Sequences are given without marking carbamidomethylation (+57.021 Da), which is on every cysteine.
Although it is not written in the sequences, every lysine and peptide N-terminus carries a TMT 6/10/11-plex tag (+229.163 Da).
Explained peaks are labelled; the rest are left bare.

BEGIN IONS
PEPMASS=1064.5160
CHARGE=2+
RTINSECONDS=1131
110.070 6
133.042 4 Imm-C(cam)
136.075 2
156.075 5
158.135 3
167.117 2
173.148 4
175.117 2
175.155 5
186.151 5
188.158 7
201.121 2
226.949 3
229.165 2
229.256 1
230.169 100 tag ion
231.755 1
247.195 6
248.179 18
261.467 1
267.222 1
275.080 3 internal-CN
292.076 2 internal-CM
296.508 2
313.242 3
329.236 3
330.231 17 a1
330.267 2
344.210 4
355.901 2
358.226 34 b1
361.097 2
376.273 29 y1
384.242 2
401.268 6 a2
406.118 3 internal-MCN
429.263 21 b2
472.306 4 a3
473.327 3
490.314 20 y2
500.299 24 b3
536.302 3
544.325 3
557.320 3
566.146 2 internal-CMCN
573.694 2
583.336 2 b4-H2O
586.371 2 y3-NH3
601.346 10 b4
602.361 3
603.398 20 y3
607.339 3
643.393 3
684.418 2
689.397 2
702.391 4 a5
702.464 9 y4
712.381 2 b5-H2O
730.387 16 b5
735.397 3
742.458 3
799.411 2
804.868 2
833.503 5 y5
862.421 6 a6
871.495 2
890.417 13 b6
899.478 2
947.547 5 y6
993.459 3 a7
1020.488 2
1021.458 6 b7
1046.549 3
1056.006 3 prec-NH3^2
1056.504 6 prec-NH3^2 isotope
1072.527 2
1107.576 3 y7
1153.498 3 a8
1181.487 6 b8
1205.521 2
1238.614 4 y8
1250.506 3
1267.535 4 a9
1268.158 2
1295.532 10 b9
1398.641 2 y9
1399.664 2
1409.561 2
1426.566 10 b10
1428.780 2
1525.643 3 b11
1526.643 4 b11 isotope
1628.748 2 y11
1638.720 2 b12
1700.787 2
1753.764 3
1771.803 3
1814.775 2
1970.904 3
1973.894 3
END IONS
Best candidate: QAATECMCNMVLNK
Confidence: 99%
Modifications: only the fixed ones | Elemental formula: C81[13C]8H152N22[15N]2O27S4 | Precursor mass error: -8.3 ppm | Matched intensity: 72% | Backbone bonds with an ion: 13 of 13 | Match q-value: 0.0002 | Residues the ladder does not order: none

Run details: Proteins were digested with trypsin. The technique used to fragment the peptides was HCD.